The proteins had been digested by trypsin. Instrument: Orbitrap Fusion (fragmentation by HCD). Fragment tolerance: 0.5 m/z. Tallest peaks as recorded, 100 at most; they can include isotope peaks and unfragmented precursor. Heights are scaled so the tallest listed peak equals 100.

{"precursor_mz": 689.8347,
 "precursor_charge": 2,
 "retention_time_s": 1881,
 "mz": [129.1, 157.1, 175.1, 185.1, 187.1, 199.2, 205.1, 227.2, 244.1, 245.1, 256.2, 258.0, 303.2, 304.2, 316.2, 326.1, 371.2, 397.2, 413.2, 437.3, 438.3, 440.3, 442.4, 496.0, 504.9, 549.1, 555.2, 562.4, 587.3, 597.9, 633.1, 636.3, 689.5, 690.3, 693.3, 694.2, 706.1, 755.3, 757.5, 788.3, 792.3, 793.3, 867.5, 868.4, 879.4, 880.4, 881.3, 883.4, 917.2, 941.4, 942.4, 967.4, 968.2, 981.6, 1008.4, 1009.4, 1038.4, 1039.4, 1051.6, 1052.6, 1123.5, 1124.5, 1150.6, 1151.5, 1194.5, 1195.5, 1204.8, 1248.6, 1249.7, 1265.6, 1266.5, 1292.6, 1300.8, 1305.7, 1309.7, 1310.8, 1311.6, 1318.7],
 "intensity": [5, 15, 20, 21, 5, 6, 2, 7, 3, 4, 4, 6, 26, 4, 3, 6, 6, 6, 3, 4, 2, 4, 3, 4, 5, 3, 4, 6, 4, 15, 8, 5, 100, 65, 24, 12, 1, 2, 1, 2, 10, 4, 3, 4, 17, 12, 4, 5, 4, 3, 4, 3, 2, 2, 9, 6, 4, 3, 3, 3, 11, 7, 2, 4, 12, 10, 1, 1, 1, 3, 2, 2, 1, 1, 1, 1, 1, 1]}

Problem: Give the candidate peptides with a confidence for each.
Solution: LAADESVGSMDKR (firm, 99%)

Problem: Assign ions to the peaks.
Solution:
157.1: a2
175.1: y1
185.1: b2
256.2: b3
303.2: y2
371.2: b4
440.3: y8++
504.9: y9++
549.1: y4
562.4: y10++
587.3: b6
597.9: y11++
636.3: y5
693.3: y6
694.2: y6 isotope
792.3: y7
793.3: y7 isotope
879.4: y8
880.4: y8 isotope
1008.4: y9
1009.4: y9 isotope
1123.5: y10
1124.5: y10 isotope
1194.5: y11
1195.5: y11 isotope
1248.6: y12-NH3
1249.7: y12-NH3 isotope
1265.6: y12
1266.5: y12 isotope

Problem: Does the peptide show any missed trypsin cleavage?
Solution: Cleavage did not occur after K12; the total is 1.

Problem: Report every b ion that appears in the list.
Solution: b2, b3, b4 and b6.

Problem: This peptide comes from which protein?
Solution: Fructose-bisphosphate aldolase (aldoc.L, Q9PSX0), residues 31 to 43; it is shared, with other genes numbering 1.

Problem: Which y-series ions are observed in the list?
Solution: y1, y2, y4, y5, y6, y7, y8, y9, y10, y11 and y12.